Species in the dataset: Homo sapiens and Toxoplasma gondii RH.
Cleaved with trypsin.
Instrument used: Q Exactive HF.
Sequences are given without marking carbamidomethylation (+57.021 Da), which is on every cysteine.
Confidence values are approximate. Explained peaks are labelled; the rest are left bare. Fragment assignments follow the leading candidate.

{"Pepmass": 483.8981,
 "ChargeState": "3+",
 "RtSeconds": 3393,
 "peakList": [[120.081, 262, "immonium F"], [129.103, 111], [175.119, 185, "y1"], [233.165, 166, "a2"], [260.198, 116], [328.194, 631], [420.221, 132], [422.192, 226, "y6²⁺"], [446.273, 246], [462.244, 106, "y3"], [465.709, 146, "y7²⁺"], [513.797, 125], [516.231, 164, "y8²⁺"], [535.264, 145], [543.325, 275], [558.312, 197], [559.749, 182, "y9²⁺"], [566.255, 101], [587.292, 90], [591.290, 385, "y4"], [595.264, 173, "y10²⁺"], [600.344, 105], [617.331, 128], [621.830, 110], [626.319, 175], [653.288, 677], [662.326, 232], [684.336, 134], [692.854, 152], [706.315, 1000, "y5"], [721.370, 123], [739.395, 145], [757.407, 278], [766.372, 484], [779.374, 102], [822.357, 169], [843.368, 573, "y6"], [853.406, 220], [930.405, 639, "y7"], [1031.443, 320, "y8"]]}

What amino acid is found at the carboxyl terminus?
That is arginine (R).

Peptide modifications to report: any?
Modifications to report: none.

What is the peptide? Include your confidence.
{"FLASTSHDETWR": "99%"}

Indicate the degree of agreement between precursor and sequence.
Calculated m/z 483.8968 implies an error of +2.8 ppm.

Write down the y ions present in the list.
y1, y3, y4, y5, y6, y7, y8, y9 and y10.

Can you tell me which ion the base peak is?
m/z: 706.315 | Ion: y5 | Description: the last 5 residues (DETWR), charge 1+